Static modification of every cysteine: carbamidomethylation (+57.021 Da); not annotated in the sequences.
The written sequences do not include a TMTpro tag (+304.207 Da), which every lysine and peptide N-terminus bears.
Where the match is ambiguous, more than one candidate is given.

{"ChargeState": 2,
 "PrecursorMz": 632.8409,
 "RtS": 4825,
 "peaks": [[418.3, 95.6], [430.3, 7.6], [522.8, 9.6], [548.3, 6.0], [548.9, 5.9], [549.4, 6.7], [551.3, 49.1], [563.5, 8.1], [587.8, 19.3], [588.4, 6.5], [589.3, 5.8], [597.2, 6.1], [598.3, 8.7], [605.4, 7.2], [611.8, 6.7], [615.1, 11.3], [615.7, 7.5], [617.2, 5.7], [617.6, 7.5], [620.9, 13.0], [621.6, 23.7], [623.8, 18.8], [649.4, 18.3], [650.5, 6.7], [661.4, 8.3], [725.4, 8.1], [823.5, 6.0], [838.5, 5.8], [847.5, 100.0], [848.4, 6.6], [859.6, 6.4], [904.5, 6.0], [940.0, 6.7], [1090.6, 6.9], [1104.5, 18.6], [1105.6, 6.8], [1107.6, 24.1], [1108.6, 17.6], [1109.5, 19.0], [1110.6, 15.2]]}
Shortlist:
#1 GWLADGWR [0.98]
Mods: only the fixed ones; Theoretical neutral mass: 1263.6685 Da; Precursor error: -1.0 ppm; Matched intensity: 40%; Backbone bonds with an ion: 5 of 7; From protein: Transcription-repair-coupling factor (mfd, A0ABY3WYM8); Protein positions: 409-416; Organism: Streptomyces formicae; Observed mass: 1263.667 Da
Peak annotations: b5 at 847.5, y3 at 418.3, precursor-H2O++ at 623.8, b3 at 661.4, b7 at 1090.6, b5 M+1 at 848.4, b2 at 548.3, b6 at 904.5

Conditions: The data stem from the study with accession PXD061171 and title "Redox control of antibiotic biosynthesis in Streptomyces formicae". Origin (species): Streptomyces formicae. Experimental condition: material: whole-cell biomass; medium: SFM agar; time: 5 days growth. Peptides were produced with trypsin as the protease. The instrument in this experiment was Orbitrap Eclipse; ions were fragmented by CID. MS2 resolution: low (0.5 m/z tolerance).